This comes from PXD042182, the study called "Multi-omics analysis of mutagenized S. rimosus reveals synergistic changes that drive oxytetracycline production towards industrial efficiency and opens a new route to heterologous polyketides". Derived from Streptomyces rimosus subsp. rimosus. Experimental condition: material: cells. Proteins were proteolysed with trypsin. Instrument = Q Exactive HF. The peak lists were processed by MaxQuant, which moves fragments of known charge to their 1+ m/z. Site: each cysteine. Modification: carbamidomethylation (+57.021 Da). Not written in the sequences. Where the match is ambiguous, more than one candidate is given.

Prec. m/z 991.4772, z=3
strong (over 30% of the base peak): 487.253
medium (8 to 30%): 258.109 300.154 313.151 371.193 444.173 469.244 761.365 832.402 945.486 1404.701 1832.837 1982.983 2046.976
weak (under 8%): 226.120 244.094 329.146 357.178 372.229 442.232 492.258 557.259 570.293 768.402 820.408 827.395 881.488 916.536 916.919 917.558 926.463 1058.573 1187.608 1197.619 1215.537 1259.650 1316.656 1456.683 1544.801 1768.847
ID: AGELAQGEAVTIGADDGTEEILATM[+15.9949]TQHK (0.98)
Molecular formula: C123H202N34O49S
Calculated monoisotopic mass: 2971.4081 Da
Error: +0.6 ppm
Species: Streptomyces rimosus
Observed mass: 2971.410 Da
Stretches of unproven order: A1-E3, G7-A9, T11-I12, A14-T18, T24-K29
Peak identities: y6 761.365, y7 832.402, y8 945.486, y9 1058.573, y10 1187.608, y11 1316.656, y17 1832.837, y17++ 916.919, y19 2046.976, b3 258.109, b4 371.193, b5 442.232, b6 570.293, b9 827.395, b10 926.463, b13 1197.619, y7-CH4SO 768.402, y8-CH4SO 881.488, y17-CH4SO 1768.847, y19-CH4SO 1982.983, internal GAD 244.094, internal GEAV 357.178